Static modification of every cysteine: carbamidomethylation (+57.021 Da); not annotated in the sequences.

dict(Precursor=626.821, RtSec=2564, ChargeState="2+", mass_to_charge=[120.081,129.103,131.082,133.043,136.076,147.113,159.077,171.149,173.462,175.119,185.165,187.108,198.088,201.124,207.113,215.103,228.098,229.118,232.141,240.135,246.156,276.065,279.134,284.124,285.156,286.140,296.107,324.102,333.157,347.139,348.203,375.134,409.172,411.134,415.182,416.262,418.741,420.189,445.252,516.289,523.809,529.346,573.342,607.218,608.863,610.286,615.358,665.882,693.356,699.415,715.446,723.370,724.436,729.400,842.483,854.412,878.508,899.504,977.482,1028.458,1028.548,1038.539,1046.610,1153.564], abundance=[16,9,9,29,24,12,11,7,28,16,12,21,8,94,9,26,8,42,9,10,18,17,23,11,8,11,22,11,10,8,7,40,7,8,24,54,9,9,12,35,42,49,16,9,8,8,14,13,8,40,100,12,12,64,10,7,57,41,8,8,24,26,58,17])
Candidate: VDCYSVIGIAR
Estimated confidence: favoured
Could also be: VDCYSVLGIAR - outside chance
These differ only by I and L, which have the same mass.
Precursor neutral mass: 1251.627 Da
Fragment matches (first sequence): 175.119 -> y1, 246.156 -> y2, 416.262 -> y4, 529.346 -> y5, 715.446 -> y7, 878.508 -> y8, 1038.539 -> y9, 1153.564 -> y10, 215.103 -> b2, 375.134 -> b3, 607.218 -> b5-H2O, 187.108 -> a2, 347.139 -> a3, 411.134 -> CYS internal, 133.043 -> imm C(cam), 136.076 -> imm Y

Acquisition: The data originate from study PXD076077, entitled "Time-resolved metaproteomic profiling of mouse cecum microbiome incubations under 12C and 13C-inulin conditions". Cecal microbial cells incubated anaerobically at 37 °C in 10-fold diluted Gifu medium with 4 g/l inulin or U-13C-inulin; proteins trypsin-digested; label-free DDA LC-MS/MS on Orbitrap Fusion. Digestion of the proteins employed trypsin. Fragmentation by HCD; spectra measured on Orbitrap Fusion.